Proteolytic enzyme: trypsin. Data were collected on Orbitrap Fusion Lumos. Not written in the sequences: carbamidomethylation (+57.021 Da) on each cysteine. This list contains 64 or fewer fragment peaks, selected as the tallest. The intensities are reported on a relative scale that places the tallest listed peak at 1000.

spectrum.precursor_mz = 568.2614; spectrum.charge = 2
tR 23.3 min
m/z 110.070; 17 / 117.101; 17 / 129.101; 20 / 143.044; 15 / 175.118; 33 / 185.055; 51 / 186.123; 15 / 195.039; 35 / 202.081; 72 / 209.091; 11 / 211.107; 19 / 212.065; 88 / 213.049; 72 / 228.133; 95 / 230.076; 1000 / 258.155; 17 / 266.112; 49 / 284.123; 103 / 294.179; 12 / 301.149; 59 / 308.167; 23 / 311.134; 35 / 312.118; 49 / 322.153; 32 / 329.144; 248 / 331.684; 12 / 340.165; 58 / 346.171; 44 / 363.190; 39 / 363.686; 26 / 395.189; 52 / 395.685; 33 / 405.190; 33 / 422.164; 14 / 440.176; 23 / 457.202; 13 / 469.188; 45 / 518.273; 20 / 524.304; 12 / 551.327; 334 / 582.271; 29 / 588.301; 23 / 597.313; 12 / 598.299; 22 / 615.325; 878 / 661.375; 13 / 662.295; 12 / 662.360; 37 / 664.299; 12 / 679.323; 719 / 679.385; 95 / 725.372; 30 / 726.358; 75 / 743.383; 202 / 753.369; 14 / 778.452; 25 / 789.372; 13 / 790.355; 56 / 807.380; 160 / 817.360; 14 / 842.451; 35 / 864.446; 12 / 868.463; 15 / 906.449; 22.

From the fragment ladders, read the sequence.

Precursor neutral mass is 1134.508 Da (m/z 568.2614, charge state 2+).

Reading from the C-terminal end, the y series starts at water plus a proton (19.018):
y1 175.118: +156.100 = R
y2 322.153: +147.035 = M(+15.99)
y3 469.188: +147.035 = M(+15.99)
y4 582.271: +113.083 = L/I
y5 679.323: +97.052 = P
y6 807.380: +128.057 = Q
y7 906.449: +99.069 = V
From the final y ion to the full peptide (MH+): 229.07 = possibly D + N

The b ions, taken from the N-terminus, build up from a proton (1.007):
b2 230.076: +229.069 = possibly D + N
b3 329.144: +99.068 = V
b4 457.202: +128.058 = Q

Combined: <gap 229.069>VQPLM[Oxidation]M[Oxidation]R. These steps give only the mass of each gap. L = Leu or Ile.

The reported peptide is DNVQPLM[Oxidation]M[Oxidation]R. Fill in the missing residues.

229.069 Da is DN, whose residues add up to 229.070.
The whole peptide comes to 1134.516 Da, against 1134.508 measured.

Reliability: secure
Fragment ions:
m/z 175.118: y1
m/z 202.081: a2
m/z 212.065: b2-H2O
m/z 213.049: b2-NH3
m/z 228.133: internal-VQ
m/z 230.076: b2
m/z 258.155: y2-CH4SO
m/z 301.149: a3
m/z 308.167: y5-CH4SO++
m/z 311.134: b3-H2O
m/z 312.118: b3-NH3
m/z 322.153: y2
m/z 329.144: b3
m/z 340.165: y5++
m/z 395.685: y6-NH3++
m/z 405.190: y3-CH4SO
m/z 440.176: b4-NH3
m/z 457.202: b4
m/z 469.188: y3
m/z 518.273: y4-CH4SO
m/z 582.271: y4
m/z 615.325: y5-CH4SO
m/z 662.295: y5-NH3
m/z 679.323: y5
m/z 743.383: y6-CH4SO
m/z 790.355: y6-NH3
m/z 807.380: y6
m/z 842.451: y7-CH4SO
m/z 906.449: y7